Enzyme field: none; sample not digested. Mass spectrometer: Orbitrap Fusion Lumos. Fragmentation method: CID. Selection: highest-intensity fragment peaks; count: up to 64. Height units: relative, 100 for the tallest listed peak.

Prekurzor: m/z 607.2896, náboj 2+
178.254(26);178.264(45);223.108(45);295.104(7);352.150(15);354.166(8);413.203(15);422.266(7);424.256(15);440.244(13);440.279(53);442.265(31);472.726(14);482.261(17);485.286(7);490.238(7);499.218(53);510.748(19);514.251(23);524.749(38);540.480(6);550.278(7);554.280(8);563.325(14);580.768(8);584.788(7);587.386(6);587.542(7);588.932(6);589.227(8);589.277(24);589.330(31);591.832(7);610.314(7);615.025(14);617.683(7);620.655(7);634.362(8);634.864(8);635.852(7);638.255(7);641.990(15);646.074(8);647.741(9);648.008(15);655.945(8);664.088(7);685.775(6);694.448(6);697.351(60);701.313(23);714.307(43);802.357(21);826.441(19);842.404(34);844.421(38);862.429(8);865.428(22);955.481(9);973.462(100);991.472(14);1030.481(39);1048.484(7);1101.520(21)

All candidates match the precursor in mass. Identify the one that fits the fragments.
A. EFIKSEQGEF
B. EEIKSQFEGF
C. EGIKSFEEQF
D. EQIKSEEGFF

Answer: B (EEIKSQFEGF). Matched b and y ions per candidate: 4 for A, 10 for B, 3 for C and 4 for D.

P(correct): 99%
Matched peaks:
b8-H2O+: 973.462
b6-H2O+: 697.351
y4+: 499.218
y2+: 223.108
y6+: 714.307
b9-H2O+: 1030.481
b9++: 524.749
b7-H2O+: 844.421
y7+: 842.404
b4-H2O+: 482.261
y3+: 352.150
b8+: 991.472
y8+: 955.481
b7+: 862.429
b3-H2O+: 354.166
b9+: 1048.484